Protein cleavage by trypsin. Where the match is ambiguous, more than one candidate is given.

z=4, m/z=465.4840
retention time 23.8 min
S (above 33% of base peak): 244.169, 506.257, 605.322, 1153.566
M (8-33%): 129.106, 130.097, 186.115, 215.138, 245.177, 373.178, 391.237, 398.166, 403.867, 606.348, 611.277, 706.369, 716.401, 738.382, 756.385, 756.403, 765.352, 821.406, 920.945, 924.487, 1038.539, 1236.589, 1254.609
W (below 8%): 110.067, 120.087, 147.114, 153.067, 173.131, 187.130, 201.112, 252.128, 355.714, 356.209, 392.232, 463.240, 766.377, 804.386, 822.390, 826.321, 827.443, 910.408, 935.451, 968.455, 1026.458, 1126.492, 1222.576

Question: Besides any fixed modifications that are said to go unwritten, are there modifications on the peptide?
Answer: No modifications to list.

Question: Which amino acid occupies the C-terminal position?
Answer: Lysine, K.

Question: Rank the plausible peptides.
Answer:
* GKKPTEDPANDTVDFPK - 99%

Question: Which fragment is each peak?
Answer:
y1: 147.114
y2: 244.169
y3: 391.237
y4: 506.257
y5: 605.322
y6: 706.369
y7: 821.406
y8: 935.451
b7: 756.385
b9: 924.487
b10: 1038.539
b11: 1153.566
b12: 1254.609
y7-17: 804.386
b7-18: 738.382
b12-18: 1236.589